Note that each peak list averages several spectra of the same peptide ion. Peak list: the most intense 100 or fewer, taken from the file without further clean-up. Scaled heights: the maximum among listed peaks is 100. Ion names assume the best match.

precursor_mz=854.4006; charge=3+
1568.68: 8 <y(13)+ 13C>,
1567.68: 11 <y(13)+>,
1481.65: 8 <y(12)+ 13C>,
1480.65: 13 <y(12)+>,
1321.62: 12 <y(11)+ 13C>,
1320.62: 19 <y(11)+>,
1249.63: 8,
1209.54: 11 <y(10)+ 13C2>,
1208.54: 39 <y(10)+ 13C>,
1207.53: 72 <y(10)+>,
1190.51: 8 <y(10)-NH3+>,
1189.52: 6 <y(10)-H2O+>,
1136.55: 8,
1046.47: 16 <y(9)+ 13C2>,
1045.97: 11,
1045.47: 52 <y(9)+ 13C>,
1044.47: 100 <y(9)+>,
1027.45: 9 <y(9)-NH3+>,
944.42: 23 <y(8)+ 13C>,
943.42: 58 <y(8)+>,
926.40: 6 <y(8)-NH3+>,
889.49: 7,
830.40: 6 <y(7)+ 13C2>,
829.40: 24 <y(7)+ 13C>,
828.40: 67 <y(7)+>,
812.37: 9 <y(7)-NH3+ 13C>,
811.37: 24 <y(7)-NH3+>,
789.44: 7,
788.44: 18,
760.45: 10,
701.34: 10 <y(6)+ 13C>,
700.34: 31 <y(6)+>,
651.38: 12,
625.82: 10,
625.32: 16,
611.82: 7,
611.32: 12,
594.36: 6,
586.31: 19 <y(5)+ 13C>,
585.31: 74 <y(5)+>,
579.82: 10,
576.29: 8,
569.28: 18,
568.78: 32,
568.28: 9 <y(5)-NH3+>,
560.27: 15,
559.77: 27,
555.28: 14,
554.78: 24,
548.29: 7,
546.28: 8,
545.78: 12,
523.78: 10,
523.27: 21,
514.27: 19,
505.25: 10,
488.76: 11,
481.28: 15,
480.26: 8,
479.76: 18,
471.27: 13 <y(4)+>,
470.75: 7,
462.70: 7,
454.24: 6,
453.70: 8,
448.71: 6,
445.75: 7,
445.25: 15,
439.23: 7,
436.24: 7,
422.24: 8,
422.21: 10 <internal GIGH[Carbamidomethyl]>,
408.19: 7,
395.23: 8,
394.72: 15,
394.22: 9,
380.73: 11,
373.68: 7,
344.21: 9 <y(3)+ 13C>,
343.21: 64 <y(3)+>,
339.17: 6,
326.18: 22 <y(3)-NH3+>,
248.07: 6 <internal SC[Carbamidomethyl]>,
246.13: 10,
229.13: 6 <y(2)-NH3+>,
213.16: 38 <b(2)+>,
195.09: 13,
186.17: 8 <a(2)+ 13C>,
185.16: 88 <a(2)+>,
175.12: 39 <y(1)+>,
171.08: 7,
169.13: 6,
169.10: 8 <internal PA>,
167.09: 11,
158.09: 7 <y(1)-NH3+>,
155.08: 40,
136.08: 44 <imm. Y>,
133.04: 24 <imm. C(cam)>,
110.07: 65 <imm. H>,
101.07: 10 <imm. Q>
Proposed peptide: LVAMGGIGH[Carbamidomethyl]TSC[Carbamidomethyl]LYTDQDNQPAR
Conf.: favoured, 70%
Runners-up: LVAM[Carbamidomethyl]GGIGHTSC[Carbamidomethyl]LYTDQDNQPAR, outside chance, 30%
Protein match: Bifunctional aldehyde-alcohol dehydrogenase AdhE (adhE, P0A9Q7)
Location: 359-381
Organism: Escherichia coli

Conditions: Organism(s): Escherichia coli. The spectra were recorded with HCD fragmentation.